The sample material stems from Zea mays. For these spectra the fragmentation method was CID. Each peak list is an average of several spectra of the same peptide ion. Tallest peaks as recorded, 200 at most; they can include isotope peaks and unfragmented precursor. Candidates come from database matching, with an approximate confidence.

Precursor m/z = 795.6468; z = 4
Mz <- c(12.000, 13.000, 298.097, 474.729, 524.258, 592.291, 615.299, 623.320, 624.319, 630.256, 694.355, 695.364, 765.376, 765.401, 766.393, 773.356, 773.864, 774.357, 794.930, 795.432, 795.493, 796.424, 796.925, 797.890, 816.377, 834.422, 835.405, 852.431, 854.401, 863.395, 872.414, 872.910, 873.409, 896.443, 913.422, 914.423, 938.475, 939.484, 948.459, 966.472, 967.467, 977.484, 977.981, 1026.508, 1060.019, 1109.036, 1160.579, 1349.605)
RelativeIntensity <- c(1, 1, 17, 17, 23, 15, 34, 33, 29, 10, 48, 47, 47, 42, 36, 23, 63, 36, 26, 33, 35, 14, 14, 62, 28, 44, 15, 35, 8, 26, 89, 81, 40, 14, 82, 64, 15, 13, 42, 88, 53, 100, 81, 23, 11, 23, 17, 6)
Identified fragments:
y7 816.377
y8 913.422
y9 1026.508
y11 1349.605
y13++ 773.356
y15++ 872.414
y17++ 977.484
b2 298.097
b4 524.258
b5 623.320
b6 694.355
b7 765.401
b8 852.431
b9 966.472
y15-H2O++ 863.395
b8-H2O 834.422
b9-H2O 948.459
b9-H2O++ 474.729
a9 938.475
b7 iso1 766.393
y15++ iso1 872.910
y15++ iso2 873.409
y8 iso1 914.423
a9 iso1 939.484
b9 iso1 967.467
y17++ iso1 977.981
Suggested sequence: HC[+57.0215]ILVAASNPYPLPTPVYC[+57.0215]LPTQSTDHK, confident
Modifications: carbamidomethylation on C2 and carbamidomethylation on C19 | Calculated mass: 3178.5580 Da | Share of listed intensity explained: 68% | Residues the ladder does not order: H1-C2, P10-Y11, P12-L13, P14-T15, P16-V17, Y18-C19, T22-K28